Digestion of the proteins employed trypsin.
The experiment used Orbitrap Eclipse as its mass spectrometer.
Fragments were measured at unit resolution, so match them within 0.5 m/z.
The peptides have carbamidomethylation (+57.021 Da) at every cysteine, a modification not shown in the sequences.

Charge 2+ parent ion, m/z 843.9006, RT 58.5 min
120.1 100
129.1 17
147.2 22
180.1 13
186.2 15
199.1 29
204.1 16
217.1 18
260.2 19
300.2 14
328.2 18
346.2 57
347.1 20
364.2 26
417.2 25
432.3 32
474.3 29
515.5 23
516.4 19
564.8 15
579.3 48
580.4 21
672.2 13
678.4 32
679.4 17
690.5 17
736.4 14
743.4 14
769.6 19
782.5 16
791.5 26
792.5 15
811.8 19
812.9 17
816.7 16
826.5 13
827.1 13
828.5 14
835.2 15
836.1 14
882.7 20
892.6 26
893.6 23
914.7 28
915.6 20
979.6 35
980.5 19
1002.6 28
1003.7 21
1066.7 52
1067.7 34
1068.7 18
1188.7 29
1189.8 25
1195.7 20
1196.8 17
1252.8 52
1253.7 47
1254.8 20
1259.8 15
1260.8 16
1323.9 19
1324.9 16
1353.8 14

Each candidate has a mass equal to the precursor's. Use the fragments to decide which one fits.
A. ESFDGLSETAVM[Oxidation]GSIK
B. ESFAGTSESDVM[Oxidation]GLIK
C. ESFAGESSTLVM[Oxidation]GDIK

C, peptide ESFAGESSTLVM[Oxidation]GDIK.

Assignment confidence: secure
Interpreted peaks: 120.1 = immonium F | 129.1 = y1-18 | 147.2 = y1 | 199.1 = b2-18 | 217.1 = b2 | 260.2 = y2 | 346.2 = b3-18 | 364.2 = b3 | 417.2 = b4-18 | 432.3 = y4 | 474.3 = b5-18 | 579.3 = y5 | 580.4 = y5 isotope | 678.4 = y6 | 679.4 = y6 isotope | 791.5 = y7 | 792.5 = y7 isotope | 835.2 = precursor-18(2+) | 892.6 = y8 | 979.6 = y9 | 980.5 = y9 isotope | 1066.7 = y10 | 1067.7 = y10 isotope | 1195.7 = y11 | 1196.8 = y11 isotope | 1252.8 = y12 | 1253.7 = y12 isotope